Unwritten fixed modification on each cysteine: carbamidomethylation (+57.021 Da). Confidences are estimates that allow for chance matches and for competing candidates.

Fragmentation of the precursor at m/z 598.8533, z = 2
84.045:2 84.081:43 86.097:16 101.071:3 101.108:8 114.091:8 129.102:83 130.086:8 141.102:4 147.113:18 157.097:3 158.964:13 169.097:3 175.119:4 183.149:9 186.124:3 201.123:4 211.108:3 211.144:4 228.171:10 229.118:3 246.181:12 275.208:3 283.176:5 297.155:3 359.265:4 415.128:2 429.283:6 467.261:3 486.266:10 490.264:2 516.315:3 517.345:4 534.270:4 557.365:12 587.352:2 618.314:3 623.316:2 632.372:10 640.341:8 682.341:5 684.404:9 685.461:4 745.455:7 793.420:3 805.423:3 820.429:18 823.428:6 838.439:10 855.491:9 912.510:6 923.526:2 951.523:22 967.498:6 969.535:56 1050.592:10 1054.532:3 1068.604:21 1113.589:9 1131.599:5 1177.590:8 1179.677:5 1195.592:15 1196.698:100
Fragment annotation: y1 = 147.11, y2 = 246.18, y3 = 359.27, y5 = 557.37, y8 = 855.49, y9 = 912.51, y10 = 969.54, y11 = 1068.60, b2 = 228.17, b7 = 640.34, b9 = 838.44, b10 = 951.52, b11 = 1050.59, y1-H2O = 129.10, y1-NH3 = 130.09, b2-NH3 = 211.14, b7-NH3 = 623.32, b9-H2O = 820.43, b10-H2O(2+) = 467.26, a1 = 101.11, a10 = 923.53, parent = 1196.70, imm K-NH3 = 84.08, imm L/I = 86.10
Ranking:
#1 KVGGPSNPTLVK (high)
Mods: none; Molecular formula: C53H93N15O16; Monoisotopic mass: 1195.6925 Da; Error: -0.4 ppm; Share of listed intensity explained: 70%; Backbone bonds with an ion: 8 of 11; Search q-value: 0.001; Order not fixed by the main ion series: P5-N7, P8-T9

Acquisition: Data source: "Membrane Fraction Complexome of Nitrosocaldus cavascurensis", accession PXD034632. The sample material stems from Candidatus Nitrosocaldus cavascurensis. Sample conditions: material: cell membrane fraction; medium: freshwater medium with 1 mM ammonium chloride and 1 mM pyruvate; setting: bioreactor batch culture at 68 °C, pH 7.0; extract: n-dodecyl-beta-D-maltoside solubilized membrane proteins, blue-native PAGE gel bands. The peptides result from digestion with trypsin. For these measurements the instrument was Q Exactive HF. Charge deconvolution was applied to those fragments whose charge was readable.